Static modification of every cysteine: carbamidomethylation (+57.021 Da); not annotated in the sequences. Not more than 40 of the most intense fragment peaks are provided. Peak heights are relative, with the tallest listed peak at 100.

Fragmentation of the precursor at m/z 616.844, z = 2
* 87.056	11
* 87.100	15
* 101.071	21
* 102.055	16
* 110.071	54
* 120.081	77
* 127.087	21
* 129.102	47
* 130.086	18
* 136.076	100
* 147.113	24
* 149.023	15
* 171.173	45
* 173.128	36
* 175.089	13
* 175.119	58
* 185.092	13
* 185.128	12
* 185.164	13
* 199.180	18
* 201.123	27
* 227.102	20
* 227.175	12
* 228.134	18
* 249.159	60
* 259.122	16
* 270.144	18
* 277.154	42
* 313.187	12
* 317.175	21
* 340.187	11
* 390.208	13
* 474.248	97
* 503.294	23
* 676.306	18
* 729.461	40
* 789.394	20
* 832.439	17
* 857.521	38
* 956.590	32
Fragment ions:
y1 +K: 147.113
y7: 832.439
y1-H2O: 129.102
y1-NH3: 130.086
b3-H2O: 270.144
immonium Q: 101.071
immonium E: 102.055
Sequences that fit:
#1 SSLLDQLESLK, probability 0.60
Neutral mass: 1231.673 Da
Probable second peptide in the scan: YLVQLILSGAR [z=2] - y1 175.119, b2 277.154, y4 390.208, y5 503.294, y7 729.461, y8 857.521, y9 956.590

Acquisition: Source species: Schistosoma mansoni. The sample: material: male head; time: adult, 45 days after mouse infection; sex: male. Proteolysis: trypsin.